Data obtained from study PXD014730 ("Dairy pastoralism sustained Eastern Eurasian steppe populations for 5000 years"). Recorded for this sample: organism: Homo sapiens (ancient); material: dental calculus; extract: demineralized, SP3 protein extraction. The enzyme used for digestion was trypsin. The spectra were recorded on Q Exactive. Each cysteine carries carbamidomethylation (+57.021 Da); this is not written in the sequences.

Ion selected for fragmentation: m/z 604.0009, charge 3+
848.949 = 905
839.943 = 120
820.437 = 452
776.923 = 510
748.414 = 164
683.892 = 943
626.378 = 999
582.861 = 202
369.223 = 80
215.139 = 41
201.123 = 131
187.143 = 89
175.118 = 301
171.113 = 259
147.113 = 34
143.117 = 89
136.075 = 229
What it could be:
1. LGSGEDSSQIIVRVPPR (confidence 99%)
Calculated mass: 1808.9745 Da; Intensity explained: 91%; Bond coverage: 9 of 16; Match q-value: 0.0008; Measured neutral mass: 1808.981 Da
Peak labels: a2 at 143.117; b2 at 171.113; y1 at 175.118; y3 at 369.223; y10²⁺ at 582.861; y11²⁺ at 626.378; y12²⁺ at 683.892; y13²⁺ at 748.414; y14²⁺ at 776.923; y15²⁺ at 820.437; y16-H2O²⁺ at 839.943; y16²⁺ at 848.949